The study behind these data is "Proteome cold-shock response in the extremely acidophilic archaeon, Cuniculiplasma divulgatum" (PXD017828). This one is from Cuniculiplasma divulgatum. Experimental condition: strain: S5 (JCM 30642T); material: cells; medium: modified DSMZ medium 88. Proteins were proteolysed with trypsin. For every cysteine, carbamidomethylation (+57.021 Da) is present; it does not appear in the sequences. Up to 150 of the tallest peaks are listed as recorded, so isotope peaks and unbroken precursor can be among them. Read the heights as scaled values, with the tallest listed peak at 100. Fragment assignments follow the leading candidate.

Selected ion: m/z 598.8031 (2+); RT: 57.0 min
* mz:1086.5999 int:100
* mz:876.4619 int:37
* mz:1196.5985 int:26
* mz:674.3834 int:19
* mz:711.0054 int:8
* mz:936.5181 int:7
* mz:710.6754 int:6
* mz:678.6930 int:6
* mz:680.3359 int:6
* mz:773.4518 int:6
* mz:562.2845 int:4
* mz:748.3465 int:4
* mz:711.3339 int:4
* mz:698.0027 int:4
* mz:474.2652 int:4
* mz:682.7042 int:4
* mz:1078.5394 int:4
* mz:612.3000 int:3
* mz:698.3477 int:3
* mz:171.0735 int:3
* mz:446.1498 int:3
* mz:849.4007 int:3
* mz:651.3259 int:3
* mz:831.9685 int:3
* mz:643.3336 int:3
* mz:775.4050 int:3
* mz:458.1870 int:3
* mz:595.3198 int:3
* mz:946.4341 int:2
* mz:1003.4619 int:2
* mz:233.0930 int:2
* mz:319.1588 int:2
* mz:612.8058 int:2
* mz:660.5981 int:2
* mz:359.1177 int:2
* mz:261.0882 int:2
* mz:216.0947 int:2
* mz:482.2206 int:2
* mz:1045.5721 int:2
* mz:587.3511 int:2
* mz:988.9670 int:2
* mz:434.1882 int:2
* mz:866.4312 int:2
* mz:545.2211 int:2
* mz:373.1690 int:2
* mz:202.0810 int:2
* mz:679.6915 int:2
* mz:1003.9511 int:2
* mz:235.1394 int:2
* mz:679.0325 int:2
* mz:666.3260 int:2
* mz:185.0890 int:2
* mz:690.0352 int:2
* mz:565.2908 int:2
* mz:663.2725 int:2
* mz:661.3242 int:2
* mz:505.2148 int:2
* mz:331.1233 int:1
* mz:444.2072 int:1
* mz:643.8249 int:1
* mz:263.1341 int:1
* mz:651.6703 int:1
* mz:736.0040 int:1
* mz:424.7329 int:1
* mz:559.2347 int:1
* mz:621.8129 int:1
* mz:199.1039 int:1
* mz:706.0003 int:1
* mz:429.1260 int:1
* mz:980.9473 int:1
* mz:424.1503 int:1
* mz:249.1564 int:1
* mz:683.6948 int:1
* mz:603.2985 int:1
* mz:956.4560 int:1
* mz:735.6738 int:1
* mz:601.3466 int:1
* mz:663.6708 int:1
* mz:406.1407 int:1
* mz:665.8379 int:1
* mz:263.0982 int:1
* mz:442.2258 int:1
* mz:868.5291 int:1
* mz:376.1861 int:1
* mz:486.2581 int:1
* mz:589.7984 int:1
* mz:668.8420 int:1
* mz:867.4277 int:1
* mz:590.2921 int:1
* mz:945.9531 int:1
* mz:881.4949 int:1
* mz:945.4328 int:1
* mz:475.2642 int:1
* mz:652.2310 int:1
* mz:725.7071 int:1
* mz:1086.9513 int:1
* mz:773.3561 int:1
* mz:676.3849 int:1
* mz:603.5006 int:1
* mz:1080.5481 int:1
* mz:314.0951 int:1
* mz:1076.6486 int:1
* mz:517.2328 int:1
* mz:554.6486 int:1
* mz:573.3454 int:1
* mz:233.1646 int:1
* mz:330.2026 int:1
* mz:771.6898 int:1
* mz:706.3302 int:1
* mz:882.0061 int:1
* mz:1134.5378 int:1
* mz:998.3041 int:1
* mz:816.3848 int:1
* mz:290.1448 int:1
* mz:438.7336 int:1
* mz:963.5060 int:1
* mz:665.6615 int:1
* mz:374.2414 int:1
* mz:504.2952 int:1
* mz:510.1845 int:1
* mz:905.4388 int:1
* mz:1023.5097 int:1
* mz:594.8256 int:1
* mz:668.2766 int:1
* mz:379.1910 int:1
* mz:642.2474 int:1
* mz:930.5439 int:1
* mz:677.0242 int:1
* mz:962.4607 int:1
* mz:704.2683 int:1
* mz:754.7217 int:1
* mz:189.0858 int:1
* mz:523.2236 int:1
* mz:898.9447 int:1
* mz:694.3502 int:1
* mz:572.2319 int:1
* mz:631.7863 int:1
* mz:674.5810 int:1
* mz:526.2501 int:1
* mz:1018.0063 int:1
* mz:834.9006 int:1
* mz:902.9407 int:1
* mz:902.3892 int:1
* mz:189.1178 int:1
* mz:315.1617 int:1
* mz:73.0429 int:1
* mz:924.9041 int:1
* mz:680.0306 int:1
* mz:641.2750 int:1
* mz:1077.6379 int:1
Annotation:
233.0930 a2
261.0882 b2
290.1448 y2
406.1407 b3-H2O
424.1503 b3
474.2652 y4
475.2642 y4 isotope
505.2148 b4-H2O
523.2236 b4
587.3511 y5
589.7984 parent-H2O++
590.2921 parent-NH3++
674.3834 y6
773.4518 y7
936.5181 y8
1196.5985 parent
Candidate: EMYVSIALDR
Probability: 90%
Mods: none | Precursor error: +0.8 ppm | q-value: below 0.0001 | Protein: Succinate--CoA ligase [ADP-forming] subunit beta (sucC, A0A1N5VES4) | Position in protein: 95-104 | Neutral mass: 1195.592 Da